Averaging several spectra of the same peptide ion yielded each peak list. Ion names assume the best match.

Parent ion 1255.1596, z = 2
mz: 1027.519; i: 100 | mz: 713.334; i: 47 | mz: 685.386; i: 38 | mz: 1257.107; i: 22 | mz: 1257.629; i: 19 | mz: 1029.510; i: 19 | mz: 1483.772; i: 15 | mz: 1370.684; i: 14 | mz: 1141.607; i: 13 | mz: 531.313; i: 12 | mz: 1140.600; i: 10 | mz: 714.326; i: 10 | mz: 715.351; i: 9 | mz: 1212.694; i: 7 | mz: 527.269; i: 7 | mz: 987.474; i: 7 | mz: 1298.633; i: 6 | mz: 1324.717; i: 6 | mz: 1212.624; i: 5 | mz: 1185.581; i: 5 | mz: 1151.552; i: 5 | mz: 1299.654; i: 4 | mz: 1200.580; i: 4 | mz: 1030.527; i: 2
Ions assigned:
y5 531.313
y7 685.386
y11 1027.519
y12 1140.600
y14 1324.717
b5 527.269
b7 713.334
b12 1298.633
b7 iso1 714.326
y12 iso1 1141.607
b12 iso1 1299.654
Candidates:
1. VADLQGEPFDLIALPGGMPGSVGLR	0.90
Chemical formula: C112H181N29O34S | Monoisotopic mass: 2508.3046 Da | Share of listed intensity explained: 66% | Backbone bonds with an ion: 8 of 24

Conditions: The sample was prepared from Zea mays. Fragmentation by CID.